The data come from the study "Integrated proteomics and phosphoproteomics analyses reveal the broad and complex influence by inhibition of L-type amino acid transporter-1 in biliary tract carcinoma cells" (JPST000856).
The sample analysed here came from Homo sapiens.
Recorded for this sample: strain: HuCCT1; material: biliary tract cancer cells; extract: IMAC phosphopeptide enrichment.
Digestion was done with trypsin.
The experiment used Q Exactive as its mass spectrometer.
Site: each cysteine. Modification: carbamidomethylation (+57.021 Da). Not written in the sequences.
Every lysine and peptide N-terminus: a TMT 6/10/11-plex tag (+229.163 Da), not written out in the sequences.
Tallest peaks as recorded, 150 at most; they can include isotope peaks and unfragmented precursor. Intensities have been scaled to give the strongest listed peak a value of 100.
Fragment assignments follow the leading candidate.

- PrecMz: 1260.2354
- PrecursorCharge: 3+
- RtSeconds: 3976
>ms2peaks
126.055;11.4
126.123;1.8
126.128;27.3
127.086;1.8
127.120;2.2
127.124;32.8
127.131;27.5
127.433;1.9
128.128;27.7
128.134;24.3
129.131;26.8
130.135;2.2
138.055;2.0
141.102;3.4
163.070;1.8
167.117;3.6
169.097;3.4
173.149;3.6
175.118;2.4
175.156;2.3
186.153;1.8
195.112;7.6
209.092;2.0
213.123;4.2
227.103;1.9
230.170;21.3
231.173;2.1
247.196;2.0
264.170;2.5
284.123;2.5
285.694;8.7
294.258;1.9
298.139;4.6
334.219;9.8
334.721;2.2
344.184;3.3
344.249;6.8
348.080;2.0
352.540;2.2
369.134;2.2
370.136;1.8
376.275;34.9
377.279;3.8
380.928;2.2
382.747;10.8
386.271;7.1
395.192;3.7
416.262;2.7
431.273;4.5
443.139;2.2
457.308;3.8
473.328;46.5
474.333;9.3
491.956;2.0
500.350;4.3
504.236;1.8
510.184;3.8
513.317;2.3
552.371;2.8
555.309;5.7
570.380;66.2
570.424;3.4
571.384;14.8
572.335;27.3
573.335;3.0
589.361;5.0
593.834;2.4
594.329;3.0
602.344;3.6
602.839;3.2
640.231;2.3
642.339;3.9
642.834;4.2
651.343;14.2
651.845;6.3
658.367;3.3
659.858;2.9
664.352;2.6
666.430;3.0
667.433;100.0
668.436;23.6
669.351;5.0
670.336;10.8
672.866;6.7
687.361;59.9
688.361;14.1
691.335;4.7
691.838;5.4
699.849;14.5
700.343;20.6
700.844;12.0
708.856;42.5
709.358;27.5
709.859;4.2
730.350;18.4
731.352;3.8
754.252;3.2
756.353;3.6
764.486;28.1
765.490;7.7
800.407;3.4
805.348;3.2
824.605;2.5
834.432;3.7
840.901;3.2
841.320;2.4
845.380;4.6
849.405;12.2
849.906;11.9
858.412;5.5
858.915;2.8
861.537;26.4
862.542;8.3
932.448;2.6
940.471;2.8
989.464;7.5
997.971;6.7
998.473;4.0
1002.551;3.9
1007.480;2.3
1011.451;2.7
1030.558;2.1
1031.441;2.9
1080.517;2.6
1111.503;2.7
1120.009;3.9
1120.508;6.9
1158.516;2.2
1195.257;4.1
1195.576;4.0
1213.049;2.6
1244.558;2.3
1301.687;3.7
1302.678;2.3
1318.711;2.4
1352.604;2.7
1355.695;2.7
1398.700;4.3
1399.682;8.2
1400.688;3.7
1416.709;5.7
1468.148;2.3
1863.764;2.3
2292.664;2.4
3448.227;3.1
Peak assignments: 376.275 [y1 +K], 473.328 [y2 +P], 570.380 [y3 +P], 285.694 [y3 2+], 667.433 [y4 +P], 334.219 [y4 2+], 764.486 [y5 +P], 382.747 [y5 2+], 861.537 [y6 +P], 431.273 [y6 2+], 672.866 [y11 2+], 386.271 [b1 +R], 457.308 [b2 +A], 572.335 [b3 +D], 687.361 [b4 +D], 344.184 [b4 2+], 834.432 [b5 +F], 1030.558 [b7 +PV], 593.834 [b8 2+ +R], 1301.687 [b9 +D], 651.343 [b9 2+], 1416.709 [b10 +D], 708.856 [b10 2+], 552.371 [y3-H2O], 664.352 [y11-NH3 2+], 555.309 [b3-NH3], 669.351 [b4-H2O], 670.336 [b4-NH3], 642.339 [b9-H2O 2+], 642.834 [b9-NH3 2+], 1398.700 [b10-H2O], 1399.682 [b10-NH3], 699.849 [b10-H2O 2+], 700.343 [b10-NH3 2+], 849.405 [b13-H3PO4 2+], 1002.551 [a7], 141.102 [PA-CO internal], 167.117 [PP-CO internal], 169.097 [PA internal], 195.112 [PP internal], 209.092 [EP-H2O internal], 227.103 [EP internal], 284.123 [EGP internal], 298.139 [PAE internal], 395.192 [PAEP internal], 230.170 [cleaved tag], 126.123 [reporter], 126.128 [reporter], 127.120 [reporter], 127.124 [reporter], 127.131 [reporter], 128.128 [reporter], 128.134 [reporter], 129.131 [reporter], 130.135 [reporter], 231.173 [cleaved tag isotope], 334.721 [y4 2+ isotope], 377.279 [y1 isotope], 474.333 [y2 isotope], 571.384 [y3 isotope], 573.335 [b3 isotope], 651.845 [b9 2+ isotope], 668.436 [y4 isotope], 688.361 [b4 isotope], 700.844 [b10-NH3 2+ isotope], 709.358 [b10 2+ isotope], 709.859 [b10 2+ 2nd isotope], 765.490 [y5 isotope], 849.906 [b13-H3PO4 2+ isotope], 862.542 [y6 isotope], 1400.688 [b10-NH3 isotope]
Best hit: RADDFPVRDDPS(+79.97)DVT(+79.97)DEDEGPAEPPPPPK
P(correct): 0.99
Next best: n/a
PTMs: phosphorylation on S12 and phosphorylation on T15 | Mass error: -0.3 ppm | Bond coverage: 16 of 28 | Source protein: Rab-like protein 6 (RABL6, Q3YEC7) | Location: 585-613 | Protein's organism: Homo sapiens | Order not fixed by the main ion series: P6-V7, P11-D18, E19-E23